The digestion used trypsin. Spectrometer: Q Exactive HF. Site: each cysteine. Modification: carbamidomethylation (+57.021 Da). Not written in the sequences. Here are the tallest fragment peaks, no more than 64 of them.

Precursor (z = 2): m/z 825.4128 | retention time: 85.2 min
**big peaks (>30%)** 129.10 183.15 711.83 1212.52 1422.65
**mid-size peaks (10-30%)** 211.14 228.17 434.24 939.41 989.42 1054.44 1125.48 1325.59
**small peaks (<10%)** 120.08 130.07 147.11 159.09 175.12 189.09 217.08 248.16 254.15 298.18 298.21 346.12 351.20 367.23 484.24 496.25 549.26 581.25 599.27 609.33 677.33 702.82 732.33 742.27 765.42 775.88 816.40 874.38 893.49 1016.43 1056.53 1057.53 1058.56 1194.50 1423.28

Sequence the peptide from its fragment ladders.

Precursor: m/z 825.4128; charge: 2+; neutral mass: 1648.811 Da.

y series from the C-terminal end, starting value H2O + H+ (19.018):
y1 147.11: +128.09 = K
y2 248.16: +101.05 = T
y3 434.24: +186.08 = W
y4 549.26: +115.02 = D
y5 677.33: +128.07 = Q
y7 939.41: +262.08 = a gap that could be D + F, or D + M(+15.99), or M + M
y8 1054.44: +115.03 = D
y9 1125.48: +71.04 = A
y10 1212.52: +87.04 = S
y11 1325.59: +113.07 = L/I
y12 1422.65: +97.06 = P
From the last y ion up to MH+: 227.17 = a gap that could be K + V

From these steps alone: [227.17]PLSAD[262.08]QDWTK. Each L may be isoleucine.

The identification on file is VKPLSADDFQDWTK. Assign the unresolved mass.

- VK: calculated 227.163, observed 227.17
- DF: calculated 262.095, observed 262.08
Its calculated mass is 1648.810 Da, and the precursor gives 1648.811.

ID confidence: 0.99
Annotation:
mz,ion
120.08,immonium F
129.10,y(1)-H2O
147.11,y(1)
159.09,immonium W
211.14,b(2)-NH3
228.17,b(2)
248.16,y(2)
298.18,int. PLS
434.24,y(3)
484.24,int. PLSAD
549.26,y(4)
599.27,int. PLSADD
677.33,y(5)
702.82,y(12)-H2O++
711.83,y(12)++
775.88,y(13)++
816.40,precursor-H2O++
939.41,y(7)
1054.44,y(8)
1125.48,y(9)
1194.50,y(10)-H2O
1212.52,y(10)
1325.59,y(11)
1422.65,y(12)
Probably co-isolated: SEEVM[+15.9949]YQGVLSYAR (2+), giving y(1) 175.12, b(2) 217.08, b(3) 346.12, y(4) 496.25, y(5) 609.33, y(7) 765.42, y(8) 893.49